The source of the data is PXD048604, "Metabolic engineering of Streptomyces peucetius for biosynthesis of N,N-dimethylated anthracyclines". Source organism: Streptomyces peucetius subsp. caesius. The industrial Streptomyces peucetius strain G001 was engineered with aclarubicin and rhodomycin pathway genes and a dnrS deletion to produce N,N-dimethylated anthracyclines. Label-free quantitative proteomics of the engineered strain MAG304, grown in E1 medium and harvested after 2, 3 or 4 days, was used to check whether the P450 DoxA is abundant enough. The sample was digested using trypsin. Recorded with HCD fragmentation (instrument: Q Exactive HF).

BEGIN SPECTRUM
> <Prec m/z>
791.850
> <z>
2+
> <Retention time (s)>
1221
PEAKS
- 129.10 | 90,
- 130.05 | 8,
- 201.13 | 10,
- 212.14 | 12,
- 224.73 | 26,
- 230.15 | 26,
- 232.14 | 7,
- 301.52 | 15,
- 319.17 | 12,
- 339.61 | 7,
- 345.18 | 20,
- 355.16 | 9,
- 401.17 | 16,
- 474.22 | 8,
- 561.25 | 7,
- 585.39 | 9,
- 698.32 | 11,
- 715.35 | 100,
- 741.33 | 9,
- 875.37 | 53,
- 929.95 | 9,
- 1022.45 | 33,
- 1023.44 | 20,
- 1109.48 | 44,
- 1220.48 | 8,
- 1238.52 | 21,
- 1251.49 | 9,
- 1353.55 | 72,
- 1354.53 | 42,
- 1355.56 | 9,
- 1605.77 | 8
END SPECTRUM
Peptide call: TKDESFC(+57.02)PNNASGR, 0.99
Molecular formula: C63H99N21O25S; Backbone bonds with an ion: 9 of 13; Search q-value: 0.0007; Measured neutral mass: 1581.685 Da; Order not fixed by the main ion series: P8-A11, G13-R14
Fragment assignments: 715.35 y7, 1353.55 y12, 875.37 y8, 1109.48 y10, 1022.45 y9, 230.15 b2, 1238.52 y11, 345.18 b3, 212.14 b2-H2O, 319.17 y3, 698.32 y7-NH3, 741.33 y13++, 474.22 b4, 561.25 b5, 232.14 y2